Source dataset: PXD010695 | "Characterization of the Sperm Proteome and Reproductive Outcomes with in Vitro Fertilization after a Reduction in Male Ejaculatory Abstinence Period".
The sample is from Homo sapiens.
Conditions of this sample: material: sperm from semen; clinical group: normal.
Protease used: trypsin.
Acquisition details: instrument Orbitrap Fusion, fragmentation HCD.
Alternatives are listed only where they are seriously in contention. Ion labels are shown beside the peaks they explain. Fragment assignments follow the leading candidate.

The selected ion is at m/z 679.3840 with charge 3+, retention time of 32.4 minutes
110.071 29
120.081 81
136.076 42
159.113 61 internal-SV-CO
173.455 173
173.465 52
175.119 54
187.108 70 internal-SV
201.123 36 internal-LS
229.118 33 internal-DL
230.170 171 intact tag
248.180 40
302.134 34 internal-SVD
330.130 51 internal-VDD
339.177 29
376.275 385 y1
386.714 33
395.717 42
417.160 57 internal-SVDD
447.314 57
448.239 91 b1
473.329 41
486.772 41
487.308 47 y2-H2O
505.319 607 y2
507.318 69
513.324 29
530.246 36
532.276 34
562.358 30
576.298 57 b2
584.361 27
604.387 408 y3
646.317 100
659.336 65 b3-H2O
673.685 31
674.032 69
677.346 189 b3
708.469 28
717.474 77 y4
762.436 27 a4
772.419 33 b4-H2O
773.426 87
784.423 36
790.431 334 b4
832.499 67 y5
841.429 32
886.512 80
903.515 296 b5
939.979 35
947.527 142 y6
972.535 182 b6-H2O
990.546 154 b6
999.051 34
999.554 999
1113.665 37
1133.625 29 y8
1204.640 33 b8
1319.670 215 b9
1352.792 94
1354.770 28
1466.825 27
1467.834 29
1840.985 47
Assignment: (tmt)-W(diox)QTLLSVDDLVEK(tmt) (fairly high, 90%)
Monoisotopic mass: 2035.1243 Da; Precursor mass error: +2.9 ppm; Intensity explained: 59%; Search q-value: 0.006; Protein match: N-acetylglucosamine-6-sulfatase (GNS, P15586); Protein positions: 293-305; Organism: Homo sapiens; Neutral mass: 2035.130 Da; Order not fixed by the main ion series: none